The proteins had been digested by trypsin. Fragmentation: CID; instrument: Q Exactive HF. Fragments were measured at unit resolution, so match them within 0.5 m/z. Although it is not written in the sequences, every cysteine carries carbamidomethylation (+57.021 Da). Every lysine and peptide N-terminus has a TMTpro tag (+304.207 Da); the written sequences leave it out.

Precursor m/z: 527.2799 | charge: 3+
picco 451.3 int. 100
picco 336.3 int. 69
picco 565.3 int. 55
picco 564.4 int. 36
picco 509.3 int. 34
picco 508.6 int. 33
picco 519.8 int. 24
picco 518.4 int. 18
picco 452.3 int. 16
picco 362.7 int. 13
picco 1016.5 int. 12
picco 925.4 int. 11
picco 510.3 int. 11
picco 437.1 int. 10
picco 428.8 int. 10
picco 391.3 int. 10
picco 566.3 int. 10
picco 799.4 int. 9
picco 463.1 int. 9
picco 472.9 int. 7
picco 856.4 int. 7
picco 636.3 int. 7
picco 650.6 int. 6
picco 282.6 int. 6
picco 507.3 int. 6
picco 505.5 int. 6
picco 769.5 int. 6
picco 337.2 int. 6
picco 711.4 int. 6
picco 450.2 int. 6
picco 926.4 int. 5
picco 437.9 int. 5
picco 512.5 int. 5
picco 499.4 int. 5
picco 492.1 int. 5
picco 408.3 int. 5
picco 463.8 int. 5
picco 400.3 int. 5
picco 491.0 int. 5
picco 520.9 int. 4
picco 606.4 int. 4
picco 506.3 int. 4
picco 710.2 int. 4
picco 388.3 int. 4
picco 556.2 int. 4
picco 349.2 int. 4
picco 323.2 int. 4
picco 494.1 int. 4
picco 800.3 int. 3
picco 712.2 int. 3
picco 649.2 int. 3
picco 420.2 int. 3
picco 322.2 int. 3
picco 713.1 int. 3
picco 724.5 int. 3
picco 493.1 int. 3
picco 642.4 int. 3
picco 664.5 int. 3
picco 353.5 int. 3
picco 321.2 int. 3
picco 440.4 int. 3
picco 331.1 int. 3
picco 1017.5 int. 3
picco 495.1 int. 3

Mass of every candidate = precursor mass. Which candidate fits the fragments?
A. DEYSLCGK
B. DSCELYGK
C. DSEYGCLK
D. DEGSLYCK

C
Looking at matched b and y ions, we get 6 for A, 5 for B, 13 for C and 3 for D.

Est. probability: 0.99
What each peak is:
- 451.3: y1
- 564.4: y2
- 724.5: y3
- 362.7: y3++
- 472.9: y5++
- 420.2: b1
- 507.3: b2
- 636.3: b3
- 799.4: b4
- 856.4: b5
- 428.8: b5++
- 1016.5: b6
- 508.6: b6++
- 565.3: b7++
- 391.3: y4++ or b4-H2O++
- 452.3: y1 13C
- 800.3: b4 13C
- 1017.5: b6 13C